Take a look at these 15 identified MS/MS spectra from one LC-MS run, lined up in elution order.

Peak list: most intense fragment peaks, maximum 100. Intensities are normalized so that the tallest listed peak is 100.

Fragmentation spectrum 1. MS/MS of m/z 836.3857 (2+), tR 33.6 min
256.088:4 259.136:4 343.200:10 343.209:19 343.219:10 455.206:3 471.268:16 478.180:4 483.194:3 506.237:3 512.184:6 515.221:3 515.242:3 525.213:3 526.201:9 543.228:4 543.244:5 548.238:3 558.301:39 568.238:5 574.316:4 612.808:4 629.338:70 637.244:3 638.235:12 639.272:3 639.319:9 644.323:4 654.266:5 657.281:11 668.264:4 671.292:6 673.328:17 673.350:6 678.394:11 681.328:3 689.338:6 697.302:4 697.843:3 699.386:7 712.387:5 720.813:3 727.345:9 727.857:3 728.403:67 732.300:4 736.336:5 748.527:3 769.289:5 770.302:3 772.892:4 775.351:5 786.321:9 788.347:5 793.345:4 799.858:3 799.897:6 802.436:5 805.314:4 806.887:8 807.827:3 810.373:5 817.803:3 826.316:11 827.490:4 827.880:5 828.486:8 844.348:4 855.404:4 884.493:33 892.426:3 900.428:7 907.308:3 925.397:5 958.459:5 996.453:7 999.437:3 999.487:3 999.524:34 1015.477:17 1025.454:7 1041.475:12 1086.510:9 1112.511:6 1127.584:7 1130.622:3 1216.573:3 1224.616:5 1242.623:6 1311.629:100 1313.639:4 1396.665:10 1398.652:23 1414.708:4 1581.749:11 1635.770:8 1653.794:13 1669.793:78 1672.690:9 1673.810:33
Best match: DSASPGAAGGLDPQDSAR
Confidence: 90%
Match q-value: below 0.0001; Protein's organism: Homo sapiens; Neutral mass: 1670.757 Da
Explained peaks: 256.088 b3-H2O | 568.238 b7-H2O | 639.272 b8-H2O | 657.281 b8 | 673.328 y6 | 788.347 y7 | 827.880 parent-NH3++ | 958.459 y9 | 999.437 b12 | 1015.477 y10 | 1086.510 y11 | 1311.629 y14 | 1398.652 y15

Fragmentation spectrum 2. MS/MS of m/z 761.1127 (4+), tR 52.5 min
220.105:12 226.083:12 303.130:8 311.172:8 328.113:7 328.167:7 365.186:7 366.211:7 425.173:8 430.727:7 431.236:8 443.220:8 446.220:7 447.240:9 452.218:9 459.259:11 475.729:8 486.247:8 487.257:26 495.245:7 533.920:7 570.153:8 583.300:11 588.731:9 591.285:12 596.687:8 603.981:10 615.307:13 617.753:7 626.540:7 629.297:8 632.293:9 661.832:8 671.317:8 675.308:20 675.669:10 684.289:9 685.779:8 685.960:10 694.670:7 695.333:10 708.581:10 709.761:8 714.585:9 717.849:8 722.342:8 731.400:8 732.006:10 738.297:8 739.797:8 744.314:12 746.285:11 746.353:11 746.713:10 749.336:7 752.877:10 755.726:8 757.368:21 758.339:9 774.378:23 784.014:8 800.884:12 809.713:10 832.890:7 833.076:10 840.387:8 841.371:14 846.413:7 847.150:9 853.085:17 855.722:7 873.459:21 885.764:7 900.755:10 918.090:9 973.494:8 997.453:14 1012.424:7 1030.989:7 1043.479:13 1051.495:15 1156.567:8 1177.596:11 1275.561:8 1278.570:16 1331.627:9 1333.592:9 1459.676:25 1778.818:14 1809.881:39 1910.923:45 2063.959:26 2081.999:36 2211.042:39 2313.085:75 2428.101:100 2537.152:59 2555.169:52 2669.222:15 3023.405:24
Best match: ASTNIQDTEGNTPLHLAC(+71.04)DEERVEEAK
Confidence: 99%
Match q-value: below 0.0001; Protein's organism: Homo sapiens; Neutral mass: 3040.422 Da
Explained peaks: 303.130 int(STN) | 366.211 y6++ | 430.727 y7++ | 459.259 a5 | 486.247 y8-H2O++ | 487.257 b5 | 495.245 y8++ | 533.920 y13+++ | 615.307 b6 | 675.308 y11++ | 675.669 y17+++ | 694.670 y18+++ | 731.400 y6 | 809.713 y21+++ | 1156.567 y20++ | 1278.570 y10 | 1809.881 y15 | 1910.923 y16 | 2063.959 y18-H2O | 2081.999 y18 | 2211.042 y19 | 2537.152 y22-H2O | 2555.169 y22

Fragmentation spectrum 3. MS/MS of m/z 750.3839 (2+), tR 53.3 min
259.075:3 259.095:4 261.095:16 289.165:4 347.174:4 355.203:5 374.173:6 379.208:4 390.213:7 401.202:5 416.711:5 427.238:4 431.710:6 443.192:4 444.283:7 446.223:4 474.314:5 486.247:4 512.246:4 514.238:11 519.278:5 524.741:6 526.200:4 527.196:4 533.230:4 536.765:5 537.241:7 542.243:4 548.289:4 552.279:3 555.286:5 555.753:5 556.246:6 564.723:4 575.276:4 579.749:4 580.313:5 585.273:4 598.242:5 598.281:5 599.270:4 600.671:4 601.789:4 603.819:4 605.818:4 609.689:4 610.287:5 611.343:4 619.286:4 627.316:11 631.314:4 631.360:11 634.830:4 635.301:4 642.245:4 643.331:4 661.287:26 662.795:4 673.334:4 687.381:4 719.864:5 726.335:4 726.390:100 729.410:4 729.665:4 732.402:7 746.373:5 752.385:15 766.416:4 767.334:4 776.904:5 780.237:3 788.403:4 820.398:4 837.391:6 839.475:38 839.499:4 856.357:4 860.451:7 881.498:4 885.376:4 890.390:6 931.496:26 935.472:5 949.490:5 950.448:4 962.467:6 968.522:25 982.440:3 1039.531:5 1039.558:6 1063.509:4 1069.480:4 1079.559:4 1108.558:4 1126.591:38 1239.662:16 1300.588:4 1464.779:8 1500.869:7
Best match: MEISAELPQTPQR
Confidence: 99%
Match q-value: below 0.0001; Protein's organism: Homo sapiens; Neutral mass: 1498.753 Da
Explained peaks: 261.095 b2 | 374.173 b3 | 401.202 int(EISA) | 443.192 b4-H2O | 514.238 b5-H2O | 552.279 int(PQTPQ) | 555.286 y10-NH3++ | 611.343 y11-H2O++ | 661.287 b6 | 726.390 y6 | 839.475 y7 | 968.522 y8 | 982.440 b9-NH3 | 1039.558 y9 | 1108.558 y10-H2O | 1126.591 y10 | 1239.662 y11

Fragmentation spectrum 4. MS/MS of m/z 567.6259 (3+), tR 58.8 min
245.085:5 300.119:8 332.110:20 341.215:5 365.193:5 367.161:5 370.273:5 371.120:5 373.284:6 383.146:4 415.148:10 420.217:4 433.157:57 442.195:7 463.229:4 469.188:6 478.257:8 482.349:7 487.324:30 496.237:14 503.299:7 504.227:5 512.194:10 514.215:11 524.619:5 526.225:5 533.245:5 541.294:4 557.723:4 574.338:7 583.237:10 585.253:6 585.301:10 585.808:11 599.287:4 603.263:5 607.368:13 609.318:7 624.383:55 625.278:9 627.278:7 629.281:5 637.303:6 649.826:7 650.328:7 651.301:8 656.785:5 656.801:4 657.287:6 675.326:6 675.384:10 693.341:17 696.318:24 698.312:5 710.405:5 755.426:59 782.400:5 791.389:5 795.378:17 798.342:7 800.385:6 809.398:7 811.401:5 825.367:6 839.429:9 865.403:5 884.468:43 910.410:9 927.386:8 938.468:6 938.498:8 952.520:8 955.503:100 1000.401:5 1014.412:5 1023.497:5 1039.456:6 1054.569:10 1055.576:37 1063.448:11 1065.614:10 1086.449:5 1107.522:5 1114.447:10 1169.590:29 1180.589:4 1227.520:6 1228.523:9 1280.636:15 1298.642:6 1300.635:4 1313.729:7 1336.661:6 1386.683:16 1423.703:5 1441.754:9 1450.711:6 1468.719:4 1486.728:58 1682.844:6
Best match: TITSEDVAEMHNILK
Confidence: 99%
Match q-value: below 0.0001; Protein's organism: Homo sapiens; Neutral mass: 1699.856 Da
Explained peaks: 332.110 int(SED) | 365.193 int(HNI) | 373.284 y3 | 433.157 int(TSED) | 469.188 int(AEMH) | 478.257 y8++ | 487.324 y4 | 496.237 int(MHNI) | 512.194 int(EMHN) | 585.301 y10++ | 585.808 y10++ iso1 | 624.383 y5 | 629.281 b6-H2O | 649.826 y11++ | 650.328 y11++ iso1 | 693.341 y12++ | 755.426 y6 | 884.468 y7 | 938.468 y8-NH3 | 955.503 y8 | 1054.569 y9 | 1169.590 y10 | 1280.636 y11-H2O | 1298.642 y11 | 1468.719 y13-H2O | 1486.728 y13

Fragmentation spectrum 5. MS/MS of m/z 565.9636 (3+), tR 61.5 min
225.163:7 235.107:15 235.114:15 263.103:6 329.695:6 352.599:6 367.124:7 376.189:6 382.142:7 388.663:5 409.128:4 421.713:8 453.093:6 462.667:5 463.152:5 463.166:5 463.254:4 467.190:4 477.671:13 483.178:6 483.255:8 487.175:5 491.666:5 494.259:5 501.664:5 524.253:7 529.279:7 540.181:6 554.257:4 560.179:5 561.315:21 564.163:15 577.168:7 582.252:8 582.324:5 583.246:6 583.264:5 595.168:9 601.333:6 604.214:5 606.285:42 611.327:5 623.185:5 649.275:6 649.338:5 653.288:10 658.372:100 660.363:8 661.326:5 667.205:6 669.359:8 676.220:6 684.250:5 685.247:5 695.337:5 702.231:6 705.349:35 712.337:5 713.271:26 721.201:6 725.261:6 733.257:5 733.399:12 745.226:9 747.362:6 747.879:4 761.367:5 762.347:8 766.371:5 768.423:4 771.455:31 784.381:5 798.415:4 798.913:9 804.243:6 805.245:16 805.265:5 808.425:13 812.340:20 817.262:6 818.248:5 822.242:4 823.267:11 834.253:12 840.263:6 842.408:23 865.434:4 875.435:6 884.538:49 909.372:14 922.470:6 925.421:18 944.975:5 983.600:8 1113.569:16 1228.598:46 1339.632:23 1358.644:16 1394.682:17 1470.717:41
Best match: TEDTEHVIIPVC(+71.04)LR
Confidence: 90%
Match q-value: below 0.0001; Protein's organism: Homo sapiens; Neutral mass: 1694.869 Da
Explained peaks: 329.695 y5++ | 561.315 y4 | 658.372 y5 | 713.271 b6 | 733.399 y12++ | 771.455 y6 | 812.340 b7 | 884.538 y7 | 925.421 b8 | 983.600 y8

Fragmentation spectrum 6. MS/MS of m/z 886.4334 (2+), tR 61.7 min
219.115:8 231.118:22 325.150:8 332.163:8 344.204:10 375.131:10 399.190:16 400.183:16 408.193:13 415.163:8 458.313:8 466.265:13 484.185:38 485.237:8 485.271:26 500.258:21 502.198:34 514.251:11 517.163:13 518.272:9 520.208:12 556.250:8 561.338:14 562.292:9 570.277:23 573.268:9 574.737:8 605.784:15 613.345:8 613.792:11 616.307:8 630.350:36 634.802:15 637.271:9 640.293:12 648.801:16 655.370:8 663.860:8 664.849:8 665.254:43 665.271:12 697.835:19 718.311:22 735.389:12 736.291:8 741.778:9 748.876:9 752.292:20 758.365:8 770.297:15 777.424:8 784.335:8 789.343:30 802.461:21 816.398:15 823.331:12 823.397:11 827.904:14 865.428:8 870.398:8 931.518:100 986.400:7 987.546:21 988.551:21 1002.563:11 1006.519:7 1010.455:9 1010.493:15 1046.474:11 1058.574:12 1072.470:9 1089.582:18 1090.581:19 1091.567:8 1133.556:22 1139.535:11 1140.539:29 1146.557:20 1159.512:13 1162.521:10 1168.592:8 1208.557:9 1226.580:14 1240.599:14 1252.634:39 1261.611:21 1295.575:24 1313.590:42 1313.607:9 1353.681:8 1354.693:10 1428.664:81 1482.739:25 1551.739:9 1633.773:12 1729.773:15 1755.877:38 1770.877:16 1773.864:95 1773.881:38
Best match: VMIPTAPHTEYIESSP
Confidence: 90%
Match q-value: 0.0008; Protein's organism: Homo sapiens; Neutral mass: 1770.852 Da
Explained peaks: 231.118 b2 | 344.204 b3 | 514.251 y5-H2O | 613.345 b6 | 827.904 y15-H2O++ | 1159.512 y10 | 1240.599 b11 | 1313.607 y12-H2O | 1353.681 b12 | 1354.693 b12 iso1 | 1428.664 y13 | 1482.739 b13 | 1551.739 b14-H2O

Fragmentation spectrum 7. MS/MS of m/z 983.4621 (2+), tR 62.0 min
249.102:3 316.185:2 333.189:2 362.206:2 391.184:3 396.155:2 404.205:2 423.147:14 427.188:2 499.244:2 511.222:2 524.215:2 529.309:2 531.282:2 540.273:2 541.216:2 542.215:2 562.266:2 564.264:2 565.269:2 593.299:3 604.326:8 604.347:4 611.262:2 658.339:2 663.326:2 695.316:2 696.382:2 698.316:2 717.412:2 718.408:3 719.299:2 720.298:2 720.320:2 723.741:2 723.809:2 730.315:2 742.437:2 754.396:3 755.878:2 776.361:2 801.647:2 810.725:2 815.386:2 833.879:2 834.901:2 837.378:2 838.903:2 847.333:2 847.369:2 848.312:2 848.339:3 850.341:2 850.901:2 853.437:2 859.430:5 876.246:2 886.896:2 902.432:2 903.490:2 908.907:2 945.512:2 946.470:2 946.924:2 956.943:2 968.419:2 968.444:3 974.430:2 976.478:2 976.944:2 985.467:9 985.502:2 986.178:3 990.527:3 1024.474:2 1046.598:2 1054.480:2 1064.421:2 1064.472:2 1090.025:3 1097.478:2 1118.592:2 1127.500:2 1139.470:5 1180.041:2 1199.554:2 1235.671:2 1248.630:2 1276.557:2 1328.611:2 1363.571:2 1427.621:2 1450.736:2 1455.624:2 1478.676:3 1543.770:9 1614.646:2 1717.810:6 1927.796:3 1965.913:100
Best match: (-17.03)-QHC(+71.04)PAQESQWLELSGAK
Confidence: 99%
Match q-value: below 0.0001; Protein's organism: Homo sapiens; Neutral mass: 1964.910 Da
Explained peaks: 249.102 b2 | 362.206 y4 | 423.147 b3 | 604.326 y6 | 717.412 y7 | 719.299 b6 | 837.378 b14-H2O++ | 848.339 b7 | 850.901 y15-NH3++ | 859.430 y15++ | 903.490 y8 | 1118.592 y10 | 1543.770 y14 | 1717.810 y15 | 1965.913 parent

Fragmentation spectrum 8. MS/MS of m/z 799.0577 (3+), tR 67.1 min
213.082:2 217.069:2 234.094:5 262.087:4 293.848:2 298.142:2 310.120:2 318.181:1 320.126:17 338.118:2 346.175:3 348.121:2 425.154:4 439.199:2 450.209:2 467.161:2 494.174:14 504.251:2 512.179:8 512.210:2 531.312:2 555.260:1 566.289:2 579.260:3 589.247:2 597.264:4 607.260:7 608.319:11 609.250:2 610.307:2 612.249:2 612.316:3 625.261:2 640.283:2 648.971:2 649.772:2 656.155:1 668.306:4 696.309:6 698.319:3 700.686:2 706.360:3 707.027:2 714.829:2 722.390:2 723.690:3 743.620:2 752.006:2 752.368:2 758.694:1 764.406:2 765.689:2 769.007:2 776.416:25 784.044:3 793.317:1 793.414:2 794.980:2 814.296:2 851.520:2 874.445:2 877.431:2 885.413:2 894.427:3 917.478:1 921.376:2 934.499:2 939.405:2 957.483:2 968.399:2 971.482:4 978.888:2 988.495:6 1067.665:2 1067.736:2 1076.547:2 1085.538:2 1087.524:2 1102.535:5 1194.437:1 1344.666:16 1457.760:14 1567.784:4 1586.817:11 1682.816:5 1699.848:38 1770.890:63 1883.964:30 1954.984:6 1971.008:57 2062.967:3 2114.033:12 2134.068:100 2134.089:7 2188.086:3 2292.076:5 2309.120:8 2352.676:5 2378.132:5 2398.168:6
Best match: SC(+71.04)YSLANQLELNPDFSRPNR
Confidence: 99%
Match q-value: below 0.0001; Protein's organism: Homo sapiens; Neutral mass: 2394.151 Da
Explained peaks: 234.094 a2 | 262.087 b2 | 310.120 int(C(+71.04)Y-CO) | 338.118 int(C(+71.04)Y) | 425.154 b3 | 494.174 b4-H2O | 512.179 b4 | 607.260 b5-H2O | 608.319 y10++ | 612.316 y5-NH3 | 625.261 b5 | 668.306 a6 | 696.309 b6 | 776.416 y6 | 793.317 b7-NH3 | 793.414 y13++ | 877.431 y15-NH3++ | 921.376 b8-NH3 | 971.482 y8-NH3 | 988.495 y8 | 1102.535 y9 | 1344.666 y11 | 1457.760 y12 | 1567.784 y13-H2O | 1682.816 y14-NH3 | 1699.848 y14 | 1770.890 y15 | 1883.964 y16 | 1971.008 y17 | 2134.068 y18

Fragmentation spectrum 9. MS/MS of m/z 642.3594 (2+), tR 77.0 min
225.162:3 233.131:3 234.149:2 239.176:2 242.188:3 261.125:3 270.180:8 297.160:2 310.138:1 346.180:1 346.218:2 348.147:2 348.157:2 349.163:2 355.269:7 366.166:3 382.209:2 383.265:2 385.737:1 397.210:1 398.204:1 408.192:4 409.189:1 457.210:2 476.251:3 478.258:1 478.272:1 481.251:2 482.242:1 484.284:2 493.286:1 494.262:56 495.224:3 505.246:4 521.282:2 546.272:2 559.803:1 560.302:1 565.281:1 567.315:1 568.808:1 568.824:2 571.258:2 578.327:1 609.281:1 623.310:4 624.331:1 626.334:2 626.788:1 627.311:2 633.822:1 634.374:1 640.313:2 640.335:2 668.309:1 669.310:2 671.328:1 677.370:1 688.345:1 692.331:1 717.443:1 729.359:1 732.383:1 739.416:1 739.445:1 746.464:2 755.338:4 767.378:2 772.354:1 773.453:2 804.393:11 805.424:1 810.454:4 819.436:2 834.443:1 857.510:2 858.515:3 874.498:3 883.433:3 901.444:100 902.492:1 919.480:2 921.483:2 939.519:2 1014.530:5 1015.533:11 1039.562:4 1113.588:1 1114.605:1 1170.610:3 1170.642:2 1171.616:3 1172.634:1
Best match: LGVLSSSQNGPPK
Confidence: 90%
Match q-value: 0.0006; Protein's organism: Homo sapiens; Neutral mass: 1282.704 Da
Explained peaks: 242.188 a3 | 270.180 b3 | 355.269 a4 | 383.265 b4 | 623.310 y6-NH3 | 640.335 y6 | 883.433 y9-H2O | 901.444 y9 | 1014.530 y10 | 1113.588 y11 | 1170.610 y12 | 1171.616 y12 iso1

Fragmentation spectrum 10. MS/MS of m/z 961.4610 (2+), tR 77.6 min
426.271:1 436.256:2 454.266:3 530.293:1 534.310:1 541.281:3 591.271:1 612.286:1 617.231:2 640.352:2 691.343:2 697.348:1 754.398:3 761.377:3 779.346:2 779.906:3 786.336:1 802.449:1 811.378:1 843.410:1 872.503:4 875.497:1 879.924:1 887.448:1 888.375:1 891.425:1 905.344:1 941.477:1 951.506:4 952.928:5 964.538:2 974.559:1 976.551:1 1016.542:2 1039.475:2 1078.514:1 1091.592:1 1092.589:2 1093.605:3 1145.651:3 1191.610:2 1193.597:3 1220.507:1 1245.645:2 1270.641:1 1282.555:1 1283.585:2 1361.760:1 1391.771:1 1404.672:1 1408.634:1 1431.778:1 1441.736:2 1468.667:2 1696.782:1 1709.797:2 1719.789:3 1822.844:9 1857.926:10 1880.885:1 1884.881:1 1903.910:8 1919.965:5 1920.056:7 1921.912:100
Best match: VPGTVWNEIDDM(+15.99)QVFR
Confidence: 90%
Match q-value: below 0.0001; Protein's organism: Homo sapiens; Neutral mass: 1920.907 Da
Explained peaks: 426.271 a5 | 436.256 b5-H2O | 454.266 b5 | 640.352 b6 | 754.398 b7 | 811.378 y6 | 952.928 parent-NH3++ | 1039.475 y8 | 1282.555 y10 | 1468.667 y11 | 1822.844 y15 | 1921.912 parent

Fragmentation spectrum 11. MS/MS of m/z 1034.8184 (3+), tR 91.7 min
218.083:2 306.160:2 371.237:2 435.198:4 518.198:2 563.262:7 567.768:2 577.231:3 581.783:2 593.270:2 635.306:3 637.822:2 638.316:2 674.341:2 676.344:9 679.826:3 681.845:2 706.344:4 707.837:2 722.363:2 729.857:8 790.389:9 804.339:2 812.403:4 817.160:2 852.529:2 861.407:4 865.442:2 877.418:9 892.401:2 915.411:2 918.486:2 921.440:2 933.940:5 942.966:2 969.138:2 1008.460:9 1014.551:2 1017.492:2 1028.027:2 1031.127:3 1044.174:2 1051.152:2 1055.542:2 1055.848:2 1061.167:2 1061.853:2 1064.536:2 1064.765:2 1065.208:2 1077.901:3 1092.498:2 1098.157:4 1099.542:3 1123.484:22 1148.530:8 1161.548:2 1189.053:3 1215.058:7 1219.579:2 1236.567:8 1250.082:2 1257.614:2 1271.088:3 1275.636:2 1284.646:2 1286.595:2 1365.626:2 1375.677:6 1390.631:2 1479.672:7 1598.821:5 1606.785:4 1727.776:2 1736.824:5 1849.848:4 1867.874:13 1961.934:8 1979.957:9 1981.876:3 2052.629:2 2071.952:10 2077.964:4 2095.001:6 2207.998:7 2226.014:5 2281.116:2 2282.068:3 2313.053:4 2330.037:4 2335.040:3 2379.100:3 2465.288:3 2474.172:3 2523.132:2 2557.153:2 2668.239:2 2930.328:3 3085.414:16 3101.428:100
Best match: LKEAQNTC(+71.04)AMLTTFNEIDMSNIQEMR
Confidence: 99%
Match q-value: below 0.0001; Protein's organism: Homo sapiens; Neutral mass: 3101.433 Da
Explained peaks: 306.160 y2 | 435.198 y3 | 563.262 y4 | 637.822 b11++ | 676.344 y5 | 679.826 b12-NH3++ | 729.857 b13-H2O++ | 790.389 y6 | 812.403 b14++ | 877.418 y7 | 933.940 b16++ | 1008.460 y8 | 1123.484 y9 | 1148.530 b20-NH3++ | 1161.548 b10 | 1236.567 y10 | 1257.614 b11-NH3 | 1365.626 y11 | 1375.677 b12 | 1390.631 b24-NH3++ | 1479.672 y12 | 1606.785 b14-NH3 | 1727.776 y14 | 1849.848 b16-NH3 | 1961.934 b17-H2O | 1979.957 b17 | 2077.964 b18-NH3 | 2095.001 b18 | 2207.998 b19-H2O | 2226.014 b19 | 2313.053 b20 | 2523.132 b22-NH3 | 2668.239 b23

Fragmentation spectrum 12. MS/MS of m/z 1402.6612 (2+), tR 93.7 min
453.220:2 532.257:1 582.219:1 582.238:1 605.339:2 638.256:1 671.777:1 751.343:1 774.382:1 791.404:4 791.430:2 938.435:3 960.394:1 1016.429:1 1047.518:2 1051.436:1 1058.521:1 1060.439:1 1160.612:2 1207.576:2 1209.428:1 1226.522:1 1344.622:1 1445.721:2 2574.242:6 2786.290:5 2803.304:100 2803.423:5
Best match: TEPMAWNETADLGLDIGAQGEPLGYR
Confidence: 90%
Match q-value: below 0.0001; Protein's organism: Homo sapiens; Neutral mass: 2803.308 Da
Explained peaks: 605.339 y5 | 774.382 y7-NH3 | 791.404 y7 | 1047.518 y10 | 1060.439 b9 | 1160.612 y11 | 1445.721 y14 | 2574.242 y24

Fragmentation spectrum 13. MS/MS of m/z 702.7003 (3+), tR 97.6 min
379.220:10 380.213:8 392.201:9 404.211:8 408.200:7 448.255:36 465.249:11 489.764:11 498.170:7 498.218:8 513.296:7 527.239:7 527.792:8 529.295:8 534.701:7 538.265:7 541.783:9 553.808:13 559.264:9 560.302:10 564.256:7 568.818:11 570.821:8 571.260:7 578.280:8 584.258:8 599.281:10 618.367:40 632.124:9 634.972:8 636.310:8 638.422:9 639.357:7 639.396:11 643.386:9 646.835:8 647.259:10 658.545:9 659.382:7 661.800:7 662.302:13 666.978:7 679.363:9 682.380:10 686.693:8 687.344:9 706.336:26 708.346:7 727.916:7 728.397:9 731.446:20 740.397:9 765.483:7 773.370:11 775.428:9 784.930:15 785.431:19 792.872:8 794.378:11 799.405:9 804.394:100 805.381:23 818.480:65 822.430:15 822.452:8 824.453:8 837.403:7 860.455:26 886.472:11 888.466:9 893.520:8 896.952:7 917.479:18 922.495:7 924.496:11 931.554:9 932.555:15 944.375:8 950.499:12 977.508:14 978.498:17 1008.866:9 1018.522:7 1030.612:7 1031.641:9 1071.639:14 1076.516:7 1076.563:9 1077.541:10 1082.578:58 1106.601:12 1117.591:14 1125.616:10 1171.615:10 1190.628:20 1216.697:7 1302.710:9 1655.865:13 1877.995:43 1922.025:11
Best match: LDYFLLSHSLLPALC(+71.04)DSK
Confidence: 90%
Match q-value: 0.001; Protein's organism: Homo sapiens; Neutral mass: 2105.079 Da
Explained peaks: 636.310 y5 | 775.428 y14-H2O++ | 804.394 y7 | 917.479 y8 | 1117.591 y10 | 1171.615 b10-H2O | 1302.710 b11 | 1877.995 y16

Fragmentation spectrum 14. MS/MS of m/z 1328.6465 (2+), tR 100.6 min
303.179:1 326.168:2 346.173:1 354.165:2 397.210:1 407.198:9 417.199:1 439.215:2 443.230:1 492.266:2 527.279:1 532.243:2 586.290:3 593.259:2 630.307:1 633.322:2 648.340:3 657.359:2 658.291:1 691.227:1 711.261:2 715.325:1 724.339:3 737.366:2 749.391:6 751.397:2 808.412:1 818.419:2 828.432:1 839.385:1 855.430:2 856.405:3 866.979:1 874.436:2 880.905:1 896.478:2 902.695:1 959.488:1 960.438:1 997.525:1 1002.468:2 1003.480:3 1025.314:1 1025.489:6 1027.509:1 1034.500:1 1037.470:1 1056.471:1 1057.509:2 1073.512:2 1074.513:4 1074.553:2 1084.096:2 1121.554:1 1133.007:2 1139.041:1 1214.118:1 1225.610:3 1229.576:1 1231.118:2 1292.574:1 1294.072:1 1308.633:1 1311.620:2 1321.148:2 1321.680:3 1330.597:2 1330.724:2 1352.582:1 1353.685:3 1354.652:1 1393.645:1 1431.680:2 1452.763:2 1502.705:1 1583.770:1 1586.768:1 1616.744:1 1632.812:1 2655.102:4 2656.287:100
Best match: TENQISSLEAMVQSIEFTQIEMK
Confidence: 90%
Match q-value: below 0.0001; Protein's organism: Homo sapiens; Neutral mass: 2655.278 Da
Explained peaks: 407.198 y3 | 417.199 int(SSLE) | 586.290 b5 | 648.340 y5 | 749.391 y6 | 855.430 b8-H2O | 856.405 b8-NH3 | 1002.468 b9 | 1025.489 y8 | 1027.509 y18-NH3++ | 1056.471 b10-NH3 | 1073.512 b10 | 1121.554 y9-NH3 | 1225.610 y10 | 1353.685 y11 | 1431.680 b13 | 1452.763 y12 | 1583.770 y13 | 2656.287 parent

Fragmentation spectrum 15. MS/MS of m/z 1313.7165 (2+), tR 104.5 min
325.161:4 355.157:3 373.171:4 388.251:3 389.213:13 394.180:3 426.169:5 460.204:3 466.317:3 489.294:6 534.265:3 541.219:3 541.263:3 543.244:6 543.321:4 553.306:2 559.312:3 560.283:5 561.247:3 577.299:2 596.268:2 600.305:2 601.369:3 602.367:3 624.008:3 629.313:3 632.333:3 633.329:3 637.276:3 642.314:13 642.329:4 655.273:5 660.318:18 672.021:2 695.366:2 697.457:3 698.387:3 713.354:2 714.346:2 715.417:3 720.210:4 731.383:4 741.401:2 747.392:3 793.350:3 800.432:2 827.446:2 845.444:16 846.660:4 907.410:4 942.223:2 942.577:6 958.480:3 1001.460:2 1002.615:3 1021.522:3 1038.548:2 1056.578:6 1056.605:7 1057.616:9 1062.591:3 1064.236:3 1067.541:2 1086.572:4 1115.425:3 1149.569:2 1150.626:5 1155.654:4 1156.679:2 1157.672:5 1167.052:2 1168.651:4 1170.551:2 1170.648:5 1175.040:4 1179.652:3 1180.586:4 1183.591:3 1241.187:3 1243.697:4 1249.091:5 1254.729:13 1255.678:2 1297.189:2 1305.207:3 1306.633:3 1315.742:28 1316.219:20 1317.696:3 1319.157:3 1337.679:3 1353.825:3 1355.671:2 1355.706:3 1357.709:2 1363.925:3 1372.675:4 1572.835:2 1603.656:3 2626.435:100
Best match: TSVDSAVAINDLSVVVDLLNIVNQK
Confidence: 90%
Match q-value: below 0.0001; Protein's organism: Homo sapiens; Neutral mass: 2625.418 Da
Explained peaks: 389.213 y3 | 543.244 b6-H2O | 561.247 b6 | 601.369 y5 | 642.314 b7-H2O | 660.318 b7 | 698.387 y6-NH3 | 713.354 b8-H2O | 715.417 y6 | 958.480 b10 | 1056.605 y9 | 1057.616 y9 iso1 | 1155.654 y10 | 1254.729 y11 | 1305.207 parent-NH3++ | 1353.825 y12 | 1355.671 b14-NH3 | 1372.675 b14 | 2626.435 parent

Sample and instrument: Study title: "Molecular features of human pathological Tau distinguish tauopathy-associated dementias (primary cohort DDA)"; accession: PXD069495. The origin of the sample is Homo sapiens. Sample conditions: material: cerebral cortex; clinical group: Alzheimer disease; extract: sarkosyl-insoluble fraction. Protein cleavage by trypsin. MS/MS acquired on timsTOF Pro.